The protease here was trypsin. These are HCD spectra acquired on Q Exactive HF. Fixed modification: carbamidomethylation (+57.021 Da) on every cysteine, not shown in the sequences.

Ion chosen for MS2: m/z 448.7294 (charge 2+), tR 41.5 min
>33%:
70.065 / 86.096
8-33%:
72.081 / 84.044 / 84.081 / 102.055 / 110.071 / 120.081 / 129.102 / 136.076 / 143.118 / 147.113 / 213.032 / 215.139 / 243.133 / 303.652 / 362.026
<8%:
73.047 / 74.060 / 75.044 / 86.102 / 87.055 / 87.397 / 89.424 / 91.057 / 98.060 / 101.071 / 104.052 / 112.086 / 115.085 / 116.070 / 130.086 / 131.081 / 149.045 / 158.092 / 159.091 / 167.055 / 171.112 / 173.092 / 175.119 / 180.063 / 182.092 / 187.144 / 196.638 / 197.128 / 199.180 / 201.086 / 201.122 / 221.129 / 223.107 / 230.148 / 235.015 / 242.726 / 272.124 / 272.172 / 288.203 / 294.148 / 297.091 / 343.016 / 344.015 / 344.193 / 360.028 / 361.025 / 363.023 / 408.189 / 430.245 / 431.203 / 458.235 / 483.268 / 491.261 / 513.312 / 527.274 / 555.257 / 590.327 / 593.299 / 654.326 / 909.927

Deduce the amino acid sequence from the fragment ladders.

With a charge of 2+, the precursor at m/z 448.7294 amounts to 895.444 Da as a neutral molecule.

y series | from C-terminus | start H2O + H+ (19.018):
y1 147.113: +128.095 = K
y2 294.148: +147.035 = M(+15.99)
y3 408.189: +114.041 = N
y4 555.257: +147.068 = F
y5 654.326: +99.069 = V
MH+ exceeds the last y ion by 242.13, corresponding to possibly E + L/I, or K + N (order not shown)

From these steps alone: <gap 242.13>VFNM(+15.99)K.

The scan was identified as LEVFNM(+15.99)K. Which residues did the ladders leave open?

LE weighs 242.127, for the gap of 242.13.
Peptide mass: 895.447 Da (calculated).

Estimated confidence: 0.99
Explained peaks: 72.081 (V immonium); 84.044 (E-H2O immonium); 84.081 (K-NH3 immonium); 86.096 (L/I immonium); 87.055 (N immonium); 102.055 (E immonium); 104.052 (M immonium); 120.081 (F immonium); 129.102 (y1-H2O); 130.086 (y1-NH3); 147.113 (y1); 215.139 (a2); 230.148 (y2-CH4SO); 243.133 (b2); 294.148 (y2); 344.193 (y3-CH4SO); 408.189 (y3); 491.261 (y4-CH4SO); 555.257 (y4); 590.327 (y5-CH4SO); 654.326 (y5)